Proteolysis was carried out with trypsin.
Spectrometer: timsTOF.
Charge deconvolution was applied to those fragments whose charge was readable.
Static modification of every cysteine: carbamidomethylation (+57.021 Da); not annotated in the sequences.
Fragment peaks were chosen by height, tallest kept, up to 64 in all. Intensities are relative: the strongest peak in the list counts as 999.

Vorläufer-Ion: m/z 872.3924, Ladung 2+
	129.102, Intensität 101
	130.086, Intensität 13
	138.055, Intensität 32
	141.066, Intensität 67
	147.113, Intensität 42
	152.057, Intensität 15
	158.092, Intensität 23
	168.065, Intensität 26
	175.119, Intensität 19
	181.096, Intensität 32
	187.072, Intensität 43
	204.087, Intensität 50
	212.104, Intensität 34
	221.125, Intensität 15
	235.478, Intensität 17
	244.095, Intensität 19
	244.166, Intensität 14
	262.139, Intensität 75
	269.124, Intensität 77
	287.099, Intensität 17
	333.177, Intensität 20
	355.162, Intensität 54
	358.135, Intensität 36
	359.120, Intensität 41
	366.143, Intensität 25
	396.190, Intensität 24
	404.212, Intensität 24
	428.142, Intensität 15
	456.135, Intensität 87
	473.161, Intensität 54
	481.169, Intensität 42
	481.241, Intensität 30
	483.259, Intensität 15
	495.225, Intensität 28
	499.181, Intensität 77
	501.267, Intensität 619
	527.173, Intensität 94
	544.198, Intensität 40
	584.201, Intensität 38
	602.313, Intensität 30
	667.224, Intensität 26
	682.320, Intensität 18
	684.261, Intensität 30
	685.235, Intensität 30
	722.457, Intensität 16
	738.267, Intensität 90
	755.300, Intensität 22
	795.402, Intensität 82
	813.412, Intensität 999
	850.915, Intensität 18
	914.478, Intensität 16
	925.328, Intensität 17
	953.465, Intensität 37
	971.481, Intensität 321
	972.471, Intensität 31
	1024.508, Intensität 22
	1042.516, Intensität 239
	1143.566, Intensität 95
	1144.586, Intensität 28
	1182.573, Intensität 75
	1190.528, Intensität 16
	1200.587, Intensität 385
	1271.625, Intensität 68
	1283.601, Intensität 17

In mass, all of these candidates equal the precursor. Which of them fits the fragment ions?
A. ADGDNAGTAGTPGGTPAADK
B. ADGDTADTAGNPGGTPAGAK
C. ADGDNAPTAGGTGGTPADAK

A. Count the b and y ions that match: 17 for A, 4 for B and 12 for C.

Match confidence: 0.99
Assigned peaks:
ion	m/z
y1-H2O	129.102
y1-NH3	130.086
y1	147.113
b2	187.072
PGG internal	212.104
b3	244.095
y2	262.139
GDN internal	287.099
y3	333.177
PAAD internal	355.162
GDNA internal	358.135
b4	359.120
y4	404.212
b5-NH3	456.135
b5	473.161
PGGTPA internal	481.241
y5-H2O	483.259
y5	501.267
b6-NH3	527.173
b6	544.198
b7-NH3	584.201
y6	602.313
b8-H2O	684.261
b9-H2O	755.300
y9-H2O	795.402
y9	813.412
y11-H2O	953.465
y11	971.481
y12-H2O	1024.508
y12	1042.516
y13	1143.566
y14-H2O	1182.573
y14	1200.587
y15	1271.625